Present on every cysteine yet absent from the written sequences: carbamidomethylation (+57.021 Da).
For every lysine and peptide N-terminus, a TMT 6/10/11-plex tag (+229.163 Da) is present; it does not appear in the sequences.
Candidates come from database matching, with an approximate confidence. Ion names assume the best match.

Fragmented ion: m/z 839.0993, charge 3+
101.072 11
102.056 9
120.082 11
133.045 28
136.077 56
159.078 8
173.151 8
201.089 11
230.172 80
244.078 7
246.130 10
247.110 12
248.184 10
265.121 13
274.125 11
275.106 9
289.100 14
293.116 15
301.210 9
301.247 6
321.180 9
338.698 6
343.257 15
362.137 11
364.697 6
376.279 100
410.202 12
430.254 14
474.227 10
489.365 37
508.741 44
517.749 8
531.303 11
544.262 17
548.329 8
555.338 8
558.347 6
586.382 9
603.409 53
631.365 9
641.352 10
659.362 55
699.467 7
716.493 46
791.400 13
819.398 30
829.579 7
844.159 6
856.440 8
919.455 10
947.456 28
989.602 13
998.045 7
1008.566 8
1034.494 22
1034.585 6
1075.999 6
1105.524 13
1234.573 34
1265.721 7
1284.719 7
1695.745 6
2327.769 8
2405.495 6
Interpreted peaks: immonium Q (101.072), immonium E (102.056), immonium C(cam) (133.045), immonium Y (136.077), int SA (159.078), int AE (201.089), intact tag (230.172), int CL-CO (246.130), int EY-CO (265.121), int CL (274.125), int EY-H2O (275.106), int QC (289.100), int EY (293.116), b1+ (301.210), y1+ (376.279), b2+ (430.254), y2+ (489.365), b3+ (531.303), y3-NH3+ (586.382), y3+ (603.409), a4+ (631.365), b4+ (659.362), y4-NH3+ (699.467), y4+ (716.493), a5+ (791.400), b5+ (819.398), y5+ (829.579), a6+ (919.455), b6+ (947.456), b7+ (1034.494), b8+ (1105.524), b9+ (1234.573)
Top hit: AETQCQSAEYECLLNIK (secure)
Mods: only the fixed ones
Molecular formula: C101[13C]8H177N25[15N]2O36S2
Error: +10.4 ppm
Matched intensity: 71%
Cleavages seen: 14 of 16
Source protein: Keratin, type I cytoskeletal 24 (Krt24, A1L317)
Residues: 418-434
Precursor neutral mass: 2514.276 Da
Order taken from the database: Y10-C12

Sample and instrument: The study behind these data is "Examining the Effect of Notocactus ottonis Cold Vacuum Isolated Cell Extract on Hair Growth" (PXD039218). Topical application of a cactus (Notocactus ottonis) cell extract, minoxidil (positive control) or vehicle was tested for hair growth in mice. Back skin was sampled at 1, 2 and 3 weeks for TMT-based proteomics. Sample details: organism: Mus musculus; material: skin; treatment: vehicle (propylene glycol, ethanol, water); time: 1 week; fraction: 4. Protease: trypsin. The fragmentation method was HCD, and the measurements were made on Q Exactive.